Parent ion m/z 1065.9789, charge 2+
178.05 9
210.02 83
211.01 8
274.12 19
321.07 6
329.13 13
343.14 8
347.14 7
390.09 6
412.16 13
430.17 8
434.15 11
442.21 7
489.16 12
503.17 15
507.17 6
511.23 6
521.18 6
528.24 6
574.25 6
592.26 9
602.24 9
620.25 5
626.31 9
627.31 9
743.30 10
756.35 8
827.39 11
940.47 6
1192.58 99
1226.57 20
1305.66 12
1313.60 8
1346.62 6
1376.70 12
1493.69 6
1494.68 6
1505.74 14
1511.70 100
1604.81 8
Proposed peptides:
  LC(cam)C(cam)SVPTSPATTIC(cam)SSDKF (very likely, 90%)
Elemental formula: C88H143N23O32S3 | Precursor error: +0.0 ppm | Matched intensity: 42% | Bonds covered: 7 of 18 | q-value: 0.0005 | Precursor neutral mass: 2129.943 Da | Peptide ends: one end was not made by the enzyme
Interpreted peaks: 274.12 -> b2 | 329.13 -> internal C(cam)SV-H2O | 347.14 -> internal C(cam)SV | 434.15 -> b3 | 503.17 -> b4-H2O | 507.17 -> internal C(cam)C(cam)SV | 521.18 -> b4 | 592.26 -> a5 | 602.24 -> b5-H2O | 620.25 -> b5 | 743.30 -> y6 | 756.35 -> y14^2 | 1226.57 -> y11 | 1313.60 -> y12 | 1493.69 -> y14-H2O | 1494.68 -> y14-H2O isotope | 1511.70 -> y14

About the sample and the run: Species in the dataset: Homo sapiens and Mus musculus. Digestion of the proteins employed trypsin. Analysis was carried out on Q Exactive.